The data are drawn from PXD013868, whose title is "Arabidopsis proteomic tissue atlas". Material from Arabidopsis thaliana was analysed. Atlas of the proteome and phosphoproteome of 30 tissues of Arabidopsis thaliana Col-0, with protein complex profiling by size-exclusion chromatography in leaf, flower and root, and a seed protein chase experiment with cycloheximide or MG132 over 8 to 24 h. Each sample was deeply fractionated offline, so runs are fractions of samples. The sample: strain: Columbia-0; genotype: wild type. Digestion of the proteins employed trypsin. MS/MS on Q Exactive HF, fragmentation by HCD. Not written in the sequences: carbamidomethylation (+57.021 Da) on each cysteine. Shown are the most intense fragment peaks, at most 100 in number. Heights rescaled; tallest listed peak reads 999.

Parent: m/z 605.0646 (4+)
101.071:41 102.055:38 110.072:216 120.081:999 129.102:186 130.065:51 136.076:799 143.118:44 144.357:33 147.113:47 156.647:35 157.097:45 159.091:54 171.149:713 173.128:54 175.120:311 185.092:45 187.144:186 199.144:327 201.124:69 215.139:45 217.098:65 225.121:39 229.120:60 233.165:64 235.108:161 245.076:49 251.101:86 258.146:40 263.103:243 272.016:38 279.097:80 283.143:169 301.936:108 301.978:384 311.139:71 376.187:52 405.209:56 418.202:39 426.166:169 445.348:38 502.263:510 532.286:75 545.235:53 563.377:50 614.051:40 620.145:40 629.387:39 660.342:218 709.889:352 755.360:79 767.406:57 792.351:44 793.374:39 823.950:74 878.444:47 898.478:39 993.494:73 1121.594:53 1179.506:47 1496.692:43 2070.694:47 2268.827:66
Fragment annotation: y_1 = 175.120, y_4 = 563.377, y_8 = 993.494, y_9 = 1121.594, y_12(2+) = 709.889, y_13(2+) = 767.406, y_14(2+) = 823.950, b_2 = 199.144, a_2 = 171.149, internal-PS-28 = 157.097, internal-SL-28 = 173.128, internal-PS = 185.092, internal-SL = 201.124, internal-LD = 229.120, internal-FD-28 = 235.108, internal-DE = 245.076, internal-DY-28 = 251.101, internal-FD = 263.103, internal-DY = 279.097, internal-YF-28 = 283.143, internal-YF = 311.139, internal-FLD = 376.187, internal-FDY = 426.166, immonium E = 102.055, immonium F = 120.081, immonium Y = 136.076
Putative IDs:
1. VVFDYFLDPSLKDDEAFIKR (90%)
Mods: none; Theoretical neutral mass: 2416.2315 Da; Mass error: -0.9 ppm; Share of listed intensity explained: 62%; Cleavages seen: 8 of 19